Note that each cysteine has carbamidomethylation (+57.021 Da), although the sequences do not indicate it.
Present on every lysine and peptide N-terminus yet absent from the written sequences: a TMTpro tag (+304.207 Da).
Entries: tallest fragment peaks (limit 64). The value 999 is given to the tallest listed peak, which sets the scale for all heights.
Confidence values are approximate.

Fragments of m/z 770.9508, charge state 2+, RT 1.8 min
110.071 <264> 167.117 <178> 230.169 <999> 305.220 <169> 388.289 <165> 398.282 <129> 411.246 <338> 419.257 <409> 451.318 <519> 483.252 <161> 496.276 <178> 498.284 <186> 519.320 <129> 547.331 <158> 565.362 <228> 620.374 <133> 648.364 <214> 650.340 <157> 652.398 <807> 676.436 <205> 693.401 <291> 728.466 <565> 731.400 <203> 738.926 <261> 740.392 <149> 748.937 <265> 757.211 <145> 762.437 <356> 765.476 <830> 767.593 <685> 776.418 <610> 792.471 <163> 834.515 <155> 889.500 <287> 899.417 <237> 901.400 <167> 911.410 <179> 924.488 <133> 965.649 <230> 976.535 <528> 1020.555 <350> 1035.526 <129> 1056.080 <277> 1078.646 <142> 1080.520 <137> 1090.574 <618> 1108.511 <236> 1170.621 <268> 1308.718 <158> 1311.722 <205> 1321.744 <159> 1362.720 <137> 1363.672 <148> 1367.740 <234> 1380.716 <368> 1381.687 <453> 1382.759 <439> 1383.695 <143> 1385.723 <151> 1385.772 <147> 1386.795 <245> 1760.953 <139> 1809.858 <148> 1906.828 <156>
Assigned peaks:
y1	451.318
y2	565.362
y3	652.398
y4	765.476
b1	419.257
b3	648.364
b4	776.418
b5	889.500
b6	976.535
b7	1090.574
a2	519.320
a3	620.374
precursor-17^2	762.437
Matches:
#1 NQTQLSNK: 0.99
Calculated mass: 1539.8866 Da | Share of listed intensity explained: 32% | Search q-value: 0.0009 | Measured neutral mass: 1539.887 Da | Residues the ladder does not order: Q2-T3

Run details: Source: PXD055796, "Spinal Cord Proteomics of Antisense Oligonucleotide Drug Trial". In terms of species, the sample is from Homo sapiens. The sample: run type: fraction series; material: spinal cord tissue; extract: high-pH reversed-phase peptide fraction; fraction: 87. Enzymatic digestion was performed using trypsin. These are HCD spectra acquired on Orbitrap Astral.